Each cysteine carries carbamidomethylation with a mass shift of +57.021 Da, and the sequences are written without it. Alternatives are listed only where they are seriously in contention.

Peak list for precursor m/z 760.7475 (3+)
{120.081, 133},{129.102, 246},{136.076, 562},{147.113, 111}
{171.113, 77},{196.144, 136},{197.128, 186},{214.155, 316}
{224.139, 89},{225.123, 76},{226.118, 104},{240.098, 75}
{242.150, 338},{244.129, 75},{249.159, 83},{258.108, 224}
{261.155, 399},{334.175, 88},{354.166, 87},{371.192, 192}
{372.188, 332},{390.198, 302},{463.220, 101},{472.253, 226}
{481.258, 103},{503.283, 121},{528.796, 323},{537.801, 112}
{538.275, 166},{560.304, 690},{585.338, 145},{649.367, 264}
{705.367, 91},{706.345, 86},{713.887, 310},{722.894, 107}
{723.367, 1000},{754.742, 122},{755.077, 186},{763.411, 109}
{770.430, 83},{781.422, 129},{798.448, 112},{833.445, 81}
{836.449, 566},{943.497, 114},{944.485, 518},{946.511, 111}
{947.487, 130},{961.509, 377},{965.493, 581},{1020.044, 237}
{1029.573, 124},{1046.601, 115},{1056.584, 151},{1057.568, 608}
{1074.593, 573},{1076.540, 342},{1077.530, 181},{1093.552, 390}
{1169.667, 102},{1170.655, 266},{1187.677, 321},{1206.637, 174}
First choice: QIVDRVSYLLQEIYGIENK (confidence 99%)
Mods: none; Theoretical neutral mass: 2279.2161 Da; Precursor mass error: +2.0 ppm; Matched intensity: 88%; Cleavages seen: 13 of 18; Source protein: E3 ubiquitin-protein ligase MGRN1 (MGRN1, O60291); Protein positions: 241-259; Protein's organism: Homo sapiens; Observed mass: 2279.221 Da; Order not fixed by the main ion series: Q1-I2, V3-S7
Labelled peaks:
{120.081, 133} = n/a,{129.102, 246} = y1-H2O,{136.076, 562} = imm(Y),{147.113, 111} = y1
{171.113, 77} = GI internal,{196.144, 136} = n/a,{197.128, 186} = n/a,{214.155, 316} = a2
{224.139, 89} = b2-H2O,{225.123, 76} = b2-NH3,{226.118, 104} = n/a,{240.098, 75} = QE-H2O internal
{242.150, 338} = b2,{244.129, 75} = y2-NH3,{249.159, 83} = n/a,{258.108, 224} = QE internal
{261.155, 399} = y2,{334.175, 88} = IYG internal,{354.166, 87} = n/a,{371.192, 192} = LQE internal
{372.188, 332} = y3-H2O,{390.198, 302} = y3,{463.220, 101} = EIYG internal,{472.253, 226} = b8-H2O++
{481.258, 103} = b8++,{503.283, 121} = y4,{528.796, 323} = b9-H2O++,{537.801, 112} = b9++
{538.275, 166} = y9-H2O++,{560.304, 690} = y5,{585.338, 145} = b10-H2O++,{649.367, 264} = b11-H2O++
{705.367, 91} = n/a,{706.345, 86} = y6-NH3,{713.887, 310} = b12-H2O++,{722.894, 107} = b12++
{723.367, 1000} = y6,{754.742, 122} = p-H2O+++,{755.077, 186} = p-NH3+++,{763.411, 109} = n/a
{770.430, 83} = b13-H2O++,{781.422, 129} = b7-NH3,{798.448, 112} = b7,{833.445, 81} = n/a
{836.449, 566} = y7,{943.497, 114} = b8-H2O,{944.485, 518} = b8-NH3,{946.511, 111} = n/a
{947.487, 130} = y8-H2O,{961.509, 377} = b8,{965.493, 581} = y8,{1020.044, 237} = y17++
{1029.573, 124} = n/a,{1046.601, 115} = a9,{1056.584, 151} = b9-H2O,{1057.568, 608} = b9-NH3
{1074.593, 573} = b9,{1076.540, 342} = n/a,{1077.530, 181} = n/a,{1093.552, 390} = y9
{1169.667, 102} = b10-H2O,{1170.655, 266} = b10-NH3,{1187.677, 321} = b10,{1206.637, 174} = y10

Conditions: Species sampled: Homo sapiens. Proteolytic enzyme: trypsin. Fragmentation used: HCD.